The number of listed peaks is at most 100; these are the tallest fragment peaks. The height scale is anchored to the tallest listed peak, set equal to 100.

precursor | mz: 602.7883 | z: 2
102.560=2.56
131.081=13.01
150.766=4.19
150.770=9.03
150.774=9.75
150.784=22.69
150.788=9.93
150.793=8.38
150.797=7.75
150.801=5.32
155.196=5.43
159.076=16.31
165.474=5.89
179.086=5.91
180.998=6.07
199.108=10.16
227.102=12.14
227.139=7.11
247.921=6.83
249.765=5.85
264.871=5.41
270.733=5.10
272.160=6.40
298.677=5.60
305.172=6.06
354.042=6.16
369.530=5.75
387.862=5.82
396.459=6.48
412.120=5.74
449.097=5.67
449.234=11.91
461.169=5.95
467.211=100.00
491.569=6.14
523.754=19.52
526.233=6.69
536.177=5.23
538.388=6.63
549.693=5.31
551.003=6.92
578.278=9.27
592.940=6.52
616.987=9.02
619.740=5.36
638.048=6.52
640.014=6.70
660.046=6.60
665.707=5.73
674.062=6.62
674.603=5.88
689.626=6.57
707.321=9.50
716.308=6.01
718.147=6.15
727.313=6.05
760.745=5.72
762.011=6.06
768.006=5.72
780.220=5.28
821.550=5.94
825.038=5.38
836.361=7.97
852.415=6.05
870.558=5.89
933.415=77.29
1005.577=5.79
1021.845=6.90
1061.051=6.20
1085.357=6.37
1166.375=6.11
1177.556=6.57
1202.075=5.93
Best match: SALPEEEGSASK
Confidence: near certain, 99%
Runners-up: none
Molecular formula: C49H81N13O22 | Precursor error: +0.1 ppm | Explained intensity: 39% | Backbone bonds with an ion: 6 of 11 | Protein: Uncharacterized protein (CHLRE_02g073850v5, A8I9T6) | Location: 193-204 | Order not shown by the fragments: S1-A2, G8-K12
Ions assigned: 131.081 a2, 159.076 b2, 272.160 b3, 449.234 y5, 467.211 y9²⁺, 523.754 y10²⁺, 578.278 y6, 707.321 y7, 836.361 y8, 933.415 y9

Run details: organism=Chlamydomonas reinhardtii. Protease used: trypsin. The spectra were recorded on Orbitrap Fusion.